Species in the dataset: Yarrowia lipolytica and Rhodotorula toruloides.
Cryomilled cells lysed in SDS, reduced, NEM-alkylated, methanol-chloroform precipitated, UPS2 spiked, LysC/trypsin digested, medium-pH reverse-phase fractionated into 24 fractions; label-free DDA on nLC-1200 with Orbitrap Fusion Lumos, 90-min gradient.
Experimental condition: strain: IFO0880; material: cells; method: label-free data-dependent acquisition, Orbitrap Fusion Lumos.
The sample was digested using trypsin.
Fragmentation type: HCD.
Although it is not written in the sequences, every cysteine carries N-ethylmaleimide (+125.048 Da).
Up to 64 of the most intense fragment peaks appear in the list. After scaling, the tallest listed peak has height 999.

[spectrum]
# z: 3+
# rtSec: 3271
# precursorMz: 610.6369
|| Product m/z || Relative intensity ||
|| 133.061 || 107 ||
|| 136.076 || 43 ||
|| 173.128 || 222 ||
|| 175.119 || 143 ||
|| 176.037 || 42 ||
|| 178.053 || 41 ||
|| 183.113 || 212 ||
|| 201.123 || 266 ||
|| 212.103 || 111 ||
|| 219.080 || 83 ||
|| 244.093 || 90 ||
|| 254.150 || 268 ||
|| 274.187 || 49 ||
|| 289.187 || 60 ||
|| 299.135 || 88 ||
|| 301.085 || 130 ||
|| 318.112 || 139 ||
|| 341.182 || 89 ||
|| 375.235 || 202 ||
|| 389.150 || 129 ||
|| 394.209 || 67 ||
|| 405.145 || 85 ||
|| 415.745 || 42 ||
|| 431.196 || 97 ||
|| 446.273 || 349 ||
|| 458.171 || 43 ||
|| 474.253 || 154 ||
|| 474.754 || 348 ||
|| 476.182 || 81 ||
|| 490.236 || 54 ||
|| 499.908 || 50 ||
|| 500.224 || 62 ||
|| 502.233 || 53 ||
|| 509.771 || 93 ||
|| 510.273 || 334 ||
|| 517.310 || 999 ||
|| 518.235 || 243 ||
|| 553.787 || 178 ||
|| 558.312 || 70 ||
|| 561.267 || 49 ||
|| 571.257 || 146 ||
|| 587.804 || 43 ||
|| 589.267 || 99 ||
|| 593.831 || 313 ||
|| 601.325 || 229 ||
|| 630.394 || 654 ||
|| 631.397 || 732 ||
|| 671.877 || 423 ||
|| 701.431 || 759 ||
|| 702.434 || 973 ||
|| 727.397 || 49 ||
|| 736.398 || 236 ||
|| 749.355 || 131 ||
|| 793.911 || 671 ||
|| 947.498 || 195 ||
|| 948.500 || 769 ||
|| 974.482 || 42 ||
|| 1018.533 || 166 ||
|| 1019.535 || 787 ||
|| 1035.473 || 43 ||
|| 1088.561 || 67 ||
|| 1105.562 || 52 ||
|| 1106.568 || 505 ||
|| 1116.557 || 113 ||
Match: DQDEGVAGLDTIEGVRR [high]
Modifications: none
Theoretical neutral mass: 1828.8915 Da
Precursor error: -1.4 ppm
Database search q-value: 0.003
Observed mass: 1828.889 Da
Order not fixed by the main ion series: D1-Q2, G5-V6, G8-D10, T11-R16
Peak identities: 793.911 y15^2 | 671.877 y13^2 | 593.831 y11^2 | 736.398 y14^2 | 175.119 y1 | 244.093 b2 | 558.312 y10^2 | 727.397 y14-H2O^2 | 415.745 y7^2